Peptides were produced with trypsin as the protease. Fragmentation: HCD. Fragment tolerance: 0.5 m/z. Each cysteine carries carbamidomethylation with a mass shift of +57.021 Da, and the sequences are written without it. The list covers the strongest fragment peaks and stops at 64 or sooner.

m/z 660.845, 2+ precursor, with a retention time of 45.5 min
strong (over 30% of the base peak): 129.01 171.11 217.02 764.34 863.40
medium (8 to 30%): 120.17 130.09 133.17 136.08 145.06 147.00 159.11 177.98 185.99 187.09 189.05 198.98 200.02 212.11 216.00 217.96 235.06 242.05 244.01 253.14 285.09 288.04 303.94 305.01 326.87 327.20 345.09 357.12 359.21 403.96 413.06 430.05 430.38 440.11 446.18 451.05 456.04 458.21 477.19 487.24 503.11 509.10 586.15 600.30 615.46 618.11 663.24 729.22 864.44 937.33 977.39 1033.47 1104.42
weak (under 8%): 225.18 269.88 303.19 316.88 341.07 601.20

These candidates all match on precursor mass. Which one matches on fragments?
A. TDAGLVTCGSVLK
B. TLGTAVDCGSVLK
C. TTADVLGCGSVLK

Option: A; peptide: TDAGLVTCGSVLK. The counts of b and y ions that match are 13 for A, 5 for B and 6 for C.

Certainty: firm
Peak annotations: 129.01 [y1-H2O], 147.00 [y1], 189.05 [a2], 198.98 [b2-H2O], 217.02 [b2], 242.05 [y2-H2O], 269.88 [b3-H2O], 288.04 [b3], 341.07 [y3-H2O], 345.09 [b4], 359.21 [y3], 440.11 [b5-H2O], 446.18 [y4], 458.21 [b5], 663.24 [y6], 764.34 [y7], 863.40 [y8], 864.44 [y8 isotope], 1033.47 [y10], 1104.42 [y11]